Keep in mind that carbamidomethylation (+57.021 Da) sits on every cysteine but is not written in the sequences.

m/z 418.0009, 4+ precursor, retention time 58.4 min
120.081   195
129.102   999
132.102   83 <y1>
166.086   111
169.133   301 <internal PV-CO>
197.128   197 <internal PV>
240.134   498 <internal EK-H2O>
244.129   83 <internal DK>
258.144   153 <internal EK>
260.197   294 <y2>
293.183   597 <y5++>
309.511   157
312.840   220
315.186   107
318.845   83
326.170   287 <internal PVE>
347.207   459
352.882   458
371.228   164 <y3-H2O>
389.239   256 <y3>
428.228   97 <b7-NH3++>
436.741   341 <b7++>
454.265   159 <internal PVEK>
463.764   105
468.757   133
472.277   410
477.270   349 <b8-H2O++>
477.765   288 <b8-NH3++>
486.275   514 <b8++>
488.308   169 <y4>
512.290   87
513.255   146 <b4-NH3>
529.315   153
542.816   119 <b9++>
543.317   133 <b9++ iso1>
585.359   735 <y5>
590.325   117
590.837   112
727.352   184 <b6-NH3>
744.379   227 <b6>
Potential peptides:
  KRMNVDKVIPVEKL - secure
Calculated monoisotopic mass: 1667.9756 Da | Source protein: Microtubule-associated protein RP/EB family member 2 (MAPRE2, Q15555) | Protein's organism: Homo sapiens | Precursor neutral mass: 1667.974 Da | Order not shown by the fragments: K1-D6

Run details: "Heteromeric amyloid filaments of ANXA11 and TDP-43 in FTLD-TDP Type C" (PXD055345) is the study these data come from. The biological source of the sample is Homo sapiens. Conditions of this sample: material: prefrontal cortex, sarkosyl-insoluble filament extract; clinical group: FTLD-TDP type C; extract: sarkosyl-insoluble, chymotrypsin digest; fraction: 4. Peptides were generated by digestion with chymotrypsin. Acquisition details: instrument Q Exactive Plus, fragmentation HCD.